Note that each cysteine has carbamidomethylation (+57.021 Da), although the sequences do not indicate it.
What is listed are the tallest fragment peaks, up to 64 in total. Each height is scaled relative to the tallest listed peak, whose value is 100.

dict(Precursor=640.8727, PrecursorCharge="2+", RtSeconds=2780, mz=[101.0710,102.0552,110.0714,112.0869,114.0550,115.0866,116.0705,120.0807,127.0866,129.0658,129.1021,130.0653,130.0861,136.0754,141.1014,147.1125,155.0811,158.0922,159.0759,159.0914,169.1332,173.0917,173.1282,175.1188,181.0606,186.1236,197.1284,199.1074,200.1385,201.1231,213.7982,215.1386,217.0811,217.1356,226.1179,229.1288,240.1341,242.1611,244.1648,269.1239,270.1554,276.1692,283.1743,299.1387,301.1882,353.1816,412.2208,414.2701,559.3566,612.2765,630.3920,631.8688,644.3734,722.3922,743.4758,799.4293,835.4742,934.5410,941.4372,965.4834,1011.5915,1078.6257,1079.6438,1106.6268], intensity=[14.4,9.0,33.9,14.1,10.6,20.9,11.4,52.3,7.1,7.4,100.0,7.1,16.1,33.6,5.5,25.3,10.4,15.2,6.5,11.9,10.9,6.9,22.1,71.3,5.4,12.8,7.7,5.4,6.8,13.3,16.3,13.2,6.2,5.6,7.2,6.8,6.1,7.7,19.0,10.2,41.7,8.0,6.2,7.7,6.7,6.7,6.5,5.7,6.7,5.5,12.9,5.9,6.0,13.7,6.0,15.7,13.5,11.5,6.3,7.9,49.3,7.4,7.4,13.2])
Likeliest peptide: (+42.01)-ARPGNIALVTAR - 99%
Molecular formula: C55H97N19O16
Calculated monoisotopic mass: 1279.7361 Da
Matched intensity: 33%
Bonds covered: 8 of 11
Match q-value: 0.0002
Protein's organism: Mus musculus
Residues the ladder does not order: P3-N5, T10-A11
Assignments: 175.12 -> y1, 1011.59 -> y10, 270.16 -> b2, 158.09 -> y1-NH3, 112.09 -> imm(R-NH3), 722.39 -> b7, 835.47 -> b8, 1106.63 -> b11, 630.39 -> y6, 934.54 -> b9, 114.06 -> b1, 269.12 -> internal PGN, 242.16 -> a2, 229.13 -> y2-NH3, 559.36 -> y5, 743.48 -> y7, 631.87 -> precursor-H2O++

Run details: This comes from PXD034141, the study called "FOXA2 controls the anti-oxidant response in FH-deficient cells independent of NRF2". The sample was taken from Mus musculus. Conditions of this sample: strain: Fh1-/- clone 1 cell line; material: cells; genotype: Fh1 knockout; time: 48 hours culture; extract: RIME immunoprecipitation, on-bead tryptic digest. Proteolysis: trypsin. Acquisition details: instrument Q Exactive HF, fragmentation HCD.